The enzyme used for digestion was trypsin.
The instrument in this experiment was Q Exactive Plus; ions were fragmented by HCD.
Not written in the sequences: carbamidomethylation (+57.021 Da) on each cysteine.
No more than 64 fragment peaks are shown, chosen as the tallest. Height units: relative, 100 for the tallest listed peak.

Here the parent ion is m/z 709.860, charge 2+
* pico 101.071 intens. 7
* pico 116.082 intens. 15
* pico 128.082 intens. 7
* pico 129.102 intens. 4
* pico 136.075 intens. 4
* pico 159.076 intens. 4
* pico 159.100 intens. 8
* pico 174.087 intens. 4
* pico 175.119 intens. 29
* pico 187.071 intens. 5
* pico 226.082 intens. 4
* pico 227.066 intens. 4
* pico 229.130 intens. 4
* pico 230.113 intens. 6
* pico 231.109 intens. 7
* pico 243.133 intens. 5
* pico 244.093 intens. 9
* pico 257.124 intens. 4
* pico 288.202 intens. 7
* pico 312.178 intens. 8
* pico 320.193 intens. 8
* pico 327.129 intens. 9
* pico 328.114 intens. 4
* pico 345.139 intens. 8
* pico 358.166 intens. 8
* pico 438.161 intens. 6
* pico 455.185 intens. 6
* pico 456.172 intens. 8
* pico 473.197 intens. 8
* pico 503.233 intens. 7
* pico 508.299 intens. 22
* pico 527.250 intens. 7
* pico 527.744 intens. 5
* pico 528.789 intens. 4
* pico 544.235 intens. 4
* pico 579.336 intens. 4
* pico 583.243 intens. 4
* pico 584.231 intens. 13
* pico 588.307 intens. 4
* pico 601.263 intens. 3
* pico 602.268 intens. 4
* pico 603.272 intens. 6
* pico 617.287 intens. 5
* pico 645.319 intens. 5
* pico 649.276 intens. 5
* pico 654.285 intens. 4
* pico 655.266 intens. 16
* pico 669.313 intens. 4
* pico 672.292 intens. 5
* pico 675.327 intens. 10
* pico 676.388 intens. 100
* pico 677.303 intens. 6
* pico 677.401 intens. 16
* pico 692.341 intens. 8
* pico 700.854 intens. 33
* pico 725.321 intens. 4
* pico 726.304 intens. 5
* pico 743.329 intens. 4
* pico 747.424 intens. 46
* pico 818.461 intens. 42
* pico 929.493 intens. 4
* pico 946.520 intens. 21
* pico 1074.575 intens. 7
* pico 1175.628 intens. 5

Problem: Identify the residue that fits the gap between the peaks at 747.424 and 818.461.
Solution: Subtraction gives 71.037, which matches the residue mass of alanine (A) (71.037).

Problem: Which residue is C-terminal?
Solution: It is arginine (R).

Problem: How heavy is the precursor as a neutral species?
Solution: Take the m/z, subtract 1.00728, multiply what remains by 2, and you get 1417.705 Da.

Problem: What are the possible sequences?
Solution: QDTQQAAPAPVHR
How sure: very strong, 99%
Lower-ranked matches: none

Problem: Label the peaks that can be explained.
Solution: 175.12: y1; 312.18: y2; 508.30: y4; 579.34: y5; 676.39: y6; 747.42: y7; 818.46: y8; 946.52: y9; 1074.58: y10; 1175.63: y11; 244.09: b2; 345.14: b3; 473.20: b4; 601.26: b5; 672.29: b6; 743.33: b7; 929.49: y9-17; 226.08: b2-18; 227.07: b2-17; 327.13: b3-18; 328.11: b3-17; 455.19: b4-18; 456.17: b4-17; 583.24: b5-18; 584.23: b5-17; 654.29: b6-18; 655.27: b6-17; 725.32: b7-18; 726.30: b7-17; 101.07: a1; 700.85: parent-18^2; 229.13: int QQ-28; 230.11: int TQ; 257.12: int QQ